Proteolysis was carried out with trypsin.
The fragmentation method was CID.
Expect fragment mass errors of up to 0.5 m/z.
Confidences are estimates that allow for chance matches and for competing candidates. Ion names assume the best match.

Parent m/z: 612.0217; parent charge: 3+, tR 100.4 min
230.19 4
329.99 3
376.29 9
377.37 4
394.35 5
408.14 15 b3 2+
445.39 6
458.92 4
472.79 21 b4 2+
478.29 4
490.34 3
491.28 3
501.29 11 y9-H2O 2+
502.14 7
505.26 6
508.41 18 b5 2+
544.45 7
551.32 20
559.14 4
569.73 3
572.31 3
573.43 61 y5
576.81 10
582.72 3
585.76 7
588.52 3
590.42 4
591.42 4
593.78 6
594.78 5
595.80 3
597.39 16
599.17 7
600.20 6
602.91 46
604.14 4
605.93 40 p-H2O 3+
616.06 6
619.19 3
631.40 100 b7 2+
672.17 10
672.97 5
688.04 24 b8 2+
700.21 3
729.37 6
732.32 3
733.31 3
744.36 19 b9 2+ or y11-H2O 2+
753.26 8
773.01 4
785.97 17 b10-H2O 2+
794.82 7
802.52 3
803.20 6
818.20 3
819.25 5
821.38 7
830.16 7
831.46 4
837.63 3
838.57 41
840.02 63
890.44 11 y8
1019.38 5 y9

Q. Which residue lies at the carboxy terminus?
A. R, arginine.

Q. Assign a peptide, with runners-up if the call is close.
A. [TMT6plex]-VK[TMT6plex]EEAMDILTAR
Reliability: 99%

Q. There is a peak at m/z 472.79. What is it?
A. What appears at m/z 472.79 is b4 2+, namely the first 4 residues (VKEE), charge 2+.

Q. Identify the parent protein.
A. SPATS2-like protein (Spats2l, Q91WJ7), residues 278 to 289.

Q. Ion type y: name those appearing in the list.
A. y5, y8 and y9.

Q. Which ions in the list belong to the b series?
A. b3, b4, b5, b7 and b8.